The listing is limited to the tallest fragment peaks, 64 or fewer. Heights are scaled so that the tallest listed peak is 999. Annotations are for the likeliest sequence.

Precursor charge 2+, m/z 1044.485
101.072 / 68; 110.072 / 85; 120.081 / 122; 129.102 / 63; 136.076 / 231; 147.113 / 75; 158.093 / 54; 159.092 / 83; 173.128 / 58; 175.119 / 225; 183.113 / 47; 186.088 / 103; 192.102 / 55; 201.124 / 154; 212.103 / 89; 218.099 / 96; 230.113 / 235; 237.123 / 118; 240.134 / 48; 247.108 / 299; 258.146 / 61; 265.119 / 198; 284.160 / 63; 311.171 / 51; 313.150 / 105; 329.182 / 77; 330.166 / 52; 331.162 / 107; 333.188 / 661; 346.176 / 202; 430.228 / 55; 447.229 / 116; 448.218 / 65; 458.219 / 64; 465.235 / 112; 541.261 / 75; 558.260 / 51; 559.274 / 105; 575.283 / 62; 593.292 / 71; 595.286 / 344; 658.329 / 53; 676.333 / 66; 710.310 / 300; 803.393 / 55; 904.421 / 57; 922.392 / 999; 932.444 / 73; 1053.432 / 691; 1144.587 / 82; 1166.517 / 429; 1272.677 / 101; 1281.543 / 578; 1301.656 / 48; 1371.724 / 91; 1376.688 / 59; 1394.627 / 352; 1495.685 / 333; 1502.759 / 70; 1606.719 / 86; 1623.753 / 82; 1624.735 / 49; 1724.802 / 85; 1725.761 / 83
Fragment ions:
101.072 imm. Q
120.081 imm. F
136.076 imm. Y
158.093 y1-NH3
173.128 internal TV-CO
175.119 y1
183.113 internal TV-H2O
201.124 internal TV
212.103 internal TQ-H2O
230.113 internal TQ
237.123 a2
247.108 b2-H2O
265.119 b2
311.171 internal VTQ-H2O
313.150 internal TQT-H2O
329.182 internal VTQ
330.166 internal TLD
331.162 internal TQT
333.188 y3
346.176 b3-H2O
430.228 internal TVTQ
447.229 b4-H2O
448.218 y4
465.235 b4
575.283 b5-H2O
593.292 b5
595.286 y5
676.333 b6-H2O
710.310 y6
922.392 y8
1053.432 y9
1166.517 y10
1281.543 y11
1394.627 y12
1495.685 y13
1606.719 y14-NH3
Top hit: YTVTQTLDIMPDDFDGTR (prob. 0.99)
Mods: none; Formula: C90H138N22O33S; Theoretical neutral mass: 2086.9517 Da; Backbone bonds with an ion: 13 of 17; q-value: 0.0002; Neutral mass: 2086.955 Da

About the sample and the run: Digested with trypsin. MS instrument: Q Exactive.